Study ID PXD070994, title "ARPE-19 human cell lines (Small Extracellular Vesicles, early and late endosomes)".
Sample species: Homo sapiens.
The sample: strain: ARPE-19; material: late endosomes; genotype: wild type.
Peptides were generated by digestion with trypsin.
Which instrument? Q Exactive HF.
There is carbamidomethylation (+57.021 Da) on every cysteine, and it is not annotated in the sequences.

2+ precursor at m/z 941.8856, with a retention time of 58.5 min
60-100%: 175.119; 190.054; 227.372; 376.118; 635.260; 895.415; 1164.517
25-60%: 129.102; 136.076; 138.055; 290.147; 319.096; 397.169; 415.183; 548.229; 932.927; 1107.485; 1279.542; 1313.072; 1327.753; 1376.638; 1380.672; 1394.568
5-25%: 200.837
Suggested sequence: (ac)-M(ox)EGLDDGPDFLSEEDR
Posterior probability: 99%
Molecular formula: C77H115N19O34S
Error: -0.4 ppm
Protein match: Sorting nexin-6 (SNX6, Q9UNH7)
Protein positions: 2-17
Organism: Homo sapiens
Assigned peaks: 1164.517 = y_10, 635.260 = y_5, 190.054 = b_1, 376.118 = b_3, 895.415 = y_7, 175.119 = y_1, 1394.568 = y_12, 1107.485 = y_9, 1279.542 = y_11, 319.096 = b_2, 415.183 = internal EGLD, 548.229 = y_4, 290.147 = y_2